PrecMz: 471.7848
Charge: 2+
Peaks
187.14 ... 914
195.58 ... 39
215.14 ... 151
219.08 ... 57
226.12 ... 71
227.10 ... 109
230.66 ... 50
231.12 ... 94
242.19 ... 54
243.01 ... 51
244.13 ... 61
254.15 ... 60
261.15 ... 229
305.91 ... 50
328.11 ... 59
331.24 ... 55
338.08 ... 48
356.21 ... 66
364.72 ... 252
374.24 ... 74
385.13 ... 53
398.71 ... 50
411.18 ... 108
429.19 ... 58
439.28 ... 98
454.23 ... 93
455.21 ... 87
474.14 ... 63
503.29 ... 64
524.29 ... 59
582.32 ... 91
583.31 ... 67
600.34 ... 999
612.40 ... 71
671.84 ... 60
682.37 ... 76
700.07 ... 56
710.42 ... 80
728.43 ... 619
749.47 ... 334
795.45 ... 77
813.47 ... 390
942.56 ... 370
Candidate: TIKPEINK
Confidence: high
Mods: none
Share of listed intensity explained: 65%
Bond coverage: 5 of 7
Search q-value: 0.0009
From protein: PMA1 stabilization in the Golgi protein 1 (PSG1, P36081)
Location: 89-96
Precursor neutral mass: 941.555 Da
Order not fixed by the main ion series: T1-I2, N7-K8
Labelled peaks: a2 = 187.14 | b2 = 215.14 | int(PE) = 227.10 | int(IK) = 242.19 | y2-NH3 = 244.13 | y2 = 261.15 | y6-NH3²⁺ = 356.21 | y6²⁺ = 364.72 | y3 = 374.24 | int(PEIN) = 454.23 | y4 = 503.29 | y5-H2O = 582.32 | y5-NH3 = 583.31 | y5 = 600.34 | y6-H2O = 710.42 | y6 = 728.43 | p = 942.56

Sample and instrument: Organism: Saccharomyces cerevisiae. The study asks whether structural motifs in yeast nucleoporins drive co-translational assembly of nuclear pore subcomplexes. Quantitative mass spectrometry of StrepII-tagged Nsp1 pull-downs compared complex composition between Nup57 wild-type and Nup57 mutant strains (alpha-beta domain deletion and CCS1 chimeras with Nup82). Conditions of this sample: material: affinity pull-down eluate. The digest was prepared with trypsin. Instrument = Orbitrap Fusion Lumos. Where isotope peaks gave a fragment's charge, it was converted to its singly charged m/z.